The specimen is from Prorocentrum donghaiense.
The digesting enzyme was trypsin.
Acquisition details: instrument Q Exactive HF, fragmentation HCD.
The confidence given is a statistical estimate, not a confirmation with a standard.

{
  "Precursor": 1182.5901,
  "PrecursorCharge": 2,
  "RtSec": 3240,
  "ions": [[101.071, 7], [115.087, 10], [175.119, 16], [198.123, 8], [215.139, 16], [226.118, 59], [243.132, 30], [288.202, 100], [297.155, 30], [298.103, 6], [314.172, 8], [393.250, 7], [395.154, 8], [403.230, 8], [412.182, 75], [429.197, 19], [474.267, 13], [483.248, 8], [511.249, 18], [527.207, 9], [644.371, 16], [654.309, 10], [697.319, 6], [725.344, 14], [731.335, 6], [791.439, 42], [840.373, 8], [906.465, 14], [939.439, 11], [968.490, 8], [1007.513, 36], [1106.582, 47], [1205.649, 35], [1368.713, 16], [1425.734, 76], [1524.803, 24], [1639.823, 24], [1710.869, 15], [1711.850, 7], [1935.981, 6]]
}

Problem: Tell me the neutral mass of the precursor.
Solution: Mass (neutral) 2363.166 Da, computed as (m/z − 1.00728) × 2.

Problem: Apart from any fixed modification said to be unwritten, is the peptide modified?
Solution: The answer is no.

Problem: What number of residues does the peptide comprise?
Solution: 22 residues long.

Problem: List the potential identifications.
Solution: LEADPQADVGYVVTDFGIADLR
Match confidence: 99%

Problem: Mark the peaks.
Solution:
288.202: y2
1425.734: y13
412.182: internal-ADPQ
226.118: internal-PQ
1106.582: y10
791.439: y7
1007.513: y9
1205.649: y11
297.155: internal-PQA
243.132: b2
1639.823: y15
1524.803: y14
429.197: b4
511.249: internal-PQADV
1368.713: y12
644.371: y6
175.119: y1
215.139: a2
1710.869: y16
906.465: y8
725.344: b7
474.267: y4
939.439: b9
654.309: b6
198.123: internal-PQ-CO
840.373: b8
968.490: y18^2
314.172: b3
403.230: y3
101.071: imm. Q
1935.981: y18